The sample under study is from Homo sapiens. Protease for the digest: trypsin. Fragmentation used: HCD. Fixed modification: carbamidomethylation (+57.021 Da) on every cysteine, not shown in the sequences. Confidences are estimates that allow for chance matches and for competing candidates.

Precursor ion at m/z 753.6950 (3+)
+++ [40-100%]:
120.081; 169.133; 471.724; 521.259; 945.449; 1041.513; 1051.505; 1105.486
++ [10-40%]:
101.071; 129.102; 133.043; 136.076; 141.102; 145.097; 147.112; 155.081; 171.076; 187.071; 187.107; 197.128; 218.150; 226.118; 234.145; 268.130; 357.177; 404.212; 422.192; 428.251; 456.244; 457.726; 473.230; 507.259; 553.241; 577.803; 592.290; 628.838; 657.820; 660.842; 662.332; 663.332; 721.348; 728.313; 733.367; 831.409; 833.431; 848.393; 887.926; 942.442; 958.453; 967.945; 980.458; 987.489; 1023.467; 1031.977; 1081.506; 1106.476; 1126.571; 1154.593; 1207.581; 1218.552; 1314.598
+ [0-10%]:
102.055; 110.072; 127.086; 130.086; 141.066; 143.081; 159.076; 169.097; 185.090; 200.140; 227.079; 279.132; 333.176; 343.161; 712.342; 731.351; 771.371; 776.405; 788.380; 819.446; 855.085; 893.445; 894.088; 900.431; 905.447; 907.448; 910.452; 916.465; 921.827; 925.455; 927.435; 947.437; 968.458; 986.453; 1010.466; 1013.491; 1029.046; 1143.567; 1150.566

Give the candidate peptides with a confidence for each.
PVQCSRDVVICPDASLEDAK
ID confidence: 99%
Could also be: none close

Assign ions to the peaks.
101.07 is Q immonium, 102.06 is E immonium, 129.10 is y1-H2O, 130.09 is y1-NH3, 133.04 is C(cam) immonium, 141.07 is AS-H2O internal, 147.11 is y1, 159.08 is AS internal, 169.13 is a2, 187.07 is DA internal, 197.13 is b2, 200.14 is y2-H2O, 218.15 is y2, 333.18 is y3, 422.19 is b7++, 471.72 is b8++, 473.23 is y9++, 521.26 is b9++, 553.24 is y10++, 577.80 is b10++, 657.82 is b11++, 662.33 is y6, 733.37 is y7, 848.39 is y8, 887.93 is y16++, 927.44 is y9-H2O, 942.44 is b8, 945.45 is y9, 967.95 is y17++, 1023.47 is y18-NH3++, 1031.98 is y18++, 1041.51 is b9, 1081.51 is y19++, 1105.49 is y10, 1154.59 is b10, 1218.55 is y11